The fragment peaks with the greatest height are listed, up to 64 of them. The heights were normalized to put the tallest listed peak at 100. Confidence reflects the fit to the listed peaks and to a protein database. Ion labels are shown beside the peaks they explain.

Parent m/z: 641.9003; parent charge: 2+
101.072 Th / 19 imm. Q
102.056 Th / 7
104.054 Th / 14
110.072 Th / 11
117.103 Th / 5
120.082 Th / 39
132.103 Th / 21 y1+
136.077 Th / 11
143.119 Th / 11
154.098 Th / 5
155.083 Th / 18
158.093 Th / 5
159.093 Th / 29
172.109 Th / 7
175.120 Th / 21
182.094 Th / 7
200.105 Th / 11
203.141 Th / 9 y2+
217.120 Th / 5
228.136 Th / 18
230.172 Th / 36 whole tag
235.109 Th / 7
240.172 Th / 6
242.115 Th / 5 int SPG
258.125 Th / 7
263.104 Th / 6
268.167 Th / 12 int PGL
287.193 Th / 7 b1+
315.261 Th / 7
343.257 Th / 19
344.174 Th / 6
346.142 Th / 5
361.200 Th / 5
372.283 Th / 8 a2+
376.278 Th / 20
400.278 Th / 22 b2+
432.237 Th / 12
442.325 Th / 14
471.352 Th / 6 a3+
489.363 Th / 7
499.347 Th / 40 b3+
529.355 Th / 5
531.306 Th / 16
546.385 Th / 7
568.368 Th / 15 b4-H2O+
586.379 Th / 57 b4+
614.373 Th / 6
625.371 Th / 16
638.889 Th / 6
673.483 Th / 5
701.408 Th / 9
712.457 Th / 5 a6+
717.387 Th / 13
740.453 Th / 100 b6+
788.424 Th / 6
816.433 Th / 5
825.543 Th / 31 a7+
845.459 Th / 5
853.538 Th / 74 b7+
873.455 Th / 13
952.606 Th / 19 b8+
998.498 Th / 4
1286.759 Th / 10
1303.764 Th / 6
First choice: [TMT6plex]-GLVSPGLVQAL
Posterior probability: 99%
Mods: a TMT 6/10/11-plex tag on the N-terminus
Chemical formula: C56[13C]4H104N13[15N]O16
Mass error: +0.1 ppm
Explained intensity: 51%
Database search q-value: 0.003
Protein match: Glutathione hydrolase proenzyme (ggt, Q0KCN2)
Taxon: Cupriavidus necator
Stretches of unproven order: P5-G6

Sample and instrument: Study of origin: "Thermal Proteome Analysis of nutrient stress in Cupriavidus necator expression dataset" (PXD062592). The biological source of the sample is Cupriavidus necator H16. Experimental condition: strain: H16; material: cells. The digest was prepared with trypsin. The mass spectrometer used for acquisition was Q Exactive. Where isotope peaks gave a fragment's charge, it was converted to its singly charged m/z.